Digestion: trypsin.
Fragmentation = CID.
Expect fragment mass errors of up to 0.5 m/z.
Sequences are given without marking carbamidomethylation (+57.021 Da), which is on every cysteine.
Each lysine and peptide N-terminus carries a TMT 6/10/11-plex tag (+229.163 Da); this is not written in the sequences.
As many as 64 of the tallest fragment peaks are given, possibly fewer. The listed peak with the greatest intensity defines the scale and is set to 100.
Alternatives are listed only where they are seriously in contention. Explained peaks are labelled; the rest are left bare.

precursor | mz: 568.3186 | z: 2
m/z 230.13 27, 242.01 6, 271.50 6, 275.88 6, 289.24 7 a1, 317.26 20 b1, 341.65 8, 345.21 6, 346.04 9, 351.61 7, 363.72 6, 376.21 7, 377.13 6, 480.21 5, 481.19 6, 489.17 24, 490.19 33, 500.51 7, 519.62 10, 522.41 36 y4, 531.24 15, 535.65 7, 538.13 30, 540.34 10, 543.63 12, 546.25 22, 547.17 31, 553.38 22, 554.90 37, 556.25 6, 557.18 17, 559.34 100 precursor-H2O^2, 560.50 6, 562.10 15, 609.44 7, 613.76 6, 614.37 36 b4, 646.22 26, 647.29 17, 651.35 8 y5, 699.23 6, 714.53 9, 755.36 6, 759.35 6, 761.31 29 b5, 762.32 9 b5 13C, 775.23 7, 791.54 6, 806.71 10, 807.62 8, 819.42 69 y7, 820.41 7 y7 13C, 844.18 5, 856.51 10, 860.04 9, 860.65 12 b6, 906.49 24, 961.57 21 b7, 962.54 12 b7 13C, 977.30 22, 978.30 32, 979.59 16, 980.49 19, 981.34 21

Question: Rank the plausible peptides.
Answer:
1. SPAEFVTR [0.99]

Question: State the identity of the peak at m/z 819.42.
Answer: The identity of the m/z 819.42 peak is y7: the last 7 residues (PAEFVTR), charge 1+.

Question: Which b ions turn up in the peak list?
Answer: b1, b4, b5, b6 and b7.

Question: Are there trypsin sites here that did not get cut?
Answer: No, none.

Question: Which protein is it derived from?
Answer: Acetyl-CoA carboxylase 1 (ACACA, Q13085), residues 104 to 111; the same sequence is also encoded elsewhere (other genes: 1).